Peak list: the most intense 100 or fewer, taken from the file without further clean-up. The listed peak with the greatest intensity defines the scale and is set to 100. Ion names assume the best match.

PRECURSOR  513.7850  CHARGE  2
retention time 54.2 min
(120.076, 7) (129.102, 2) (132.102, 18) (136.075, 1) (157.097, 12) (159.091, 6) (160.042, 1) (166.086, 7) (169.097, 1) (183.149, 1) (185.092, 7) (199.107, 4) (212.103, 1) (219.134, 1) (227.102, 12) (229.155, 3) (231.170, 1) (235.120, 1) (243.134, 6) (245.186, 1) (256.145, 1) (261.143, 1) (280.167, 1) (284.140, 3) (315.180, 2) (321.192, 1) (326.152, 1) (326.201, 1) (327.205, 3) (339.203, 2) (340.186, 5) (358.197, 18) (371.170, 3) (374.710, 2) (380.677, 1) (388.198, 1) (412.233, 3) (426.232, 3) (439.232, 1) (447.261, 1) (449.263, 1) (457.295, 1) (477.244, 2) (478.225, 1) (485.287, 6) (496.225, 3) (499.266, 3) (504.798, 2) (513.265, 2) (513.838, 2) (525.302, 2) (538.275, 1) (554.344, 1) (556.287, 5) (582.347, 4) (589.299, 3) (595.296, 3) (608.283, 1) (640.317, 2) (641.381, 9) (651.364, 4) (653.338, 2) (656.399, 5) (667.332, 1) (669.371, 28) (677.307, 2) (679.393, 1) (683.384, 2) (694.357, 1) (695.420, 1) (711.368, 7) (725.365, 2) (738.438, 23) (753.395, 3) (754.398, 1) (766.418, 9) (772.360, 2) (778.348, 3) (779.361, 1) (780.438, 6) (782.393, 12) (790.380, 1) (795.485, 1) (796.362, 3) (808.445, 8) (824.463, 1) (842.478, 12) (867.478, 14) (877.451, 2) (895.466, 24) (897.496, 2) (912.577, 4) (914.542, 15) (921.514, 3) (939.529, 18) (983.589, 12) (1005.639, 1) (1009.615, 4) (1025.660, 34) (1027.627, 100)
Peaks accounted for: 669.37 b6, 895.47 b8, 132.10 y1, 939.53 y8, 358.20 y3, 842.48 y7, 157.10 a2, 641.38 a6, 766.42 b7, 185.09 b2, 243.13 y2-18, 485.29 internal WKGL, 159.09 immonium W, 340.19 y3-18, 656.40 y6, 556.29 b5, 651.36 b6-18, 371.17 b3, 412.23 internal PWK, 499.27 b4, 921.51 y8-18, 877.45 b8-18, 374.71 b7-18^2+, 261.14 y2, 439.23 b8-18^2+, 538.28 b5-18, 679.39 internal PWKGLP, 824.46 y7-18
Shortlist:
- SPWKGLPEL (0.99)
Modified residues: none; Theoretical neutral mass: 1025.5546 Da; Intensity explained: 37%; Bond coverage: 8 of 8; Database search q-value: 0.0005; Measured neutral mass: 1025.555 Da

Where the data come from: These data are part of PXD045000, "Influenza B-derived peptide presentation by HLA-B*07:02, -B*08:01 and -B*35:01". The biological source of the sample is Homo sapiens. Experimental condition: strain: C1R.B*07:02; material: B-lymphoblastoid cells; genotype: transfected with HLA-B*07:02; treatment: uninfected; extract: HLA class I peptides immunopurified with W6/32 antibody; fraction: pool 7. The peptides went into the measurement without being digested by a protease. Measurements were performed with Q Exactive as the instrument.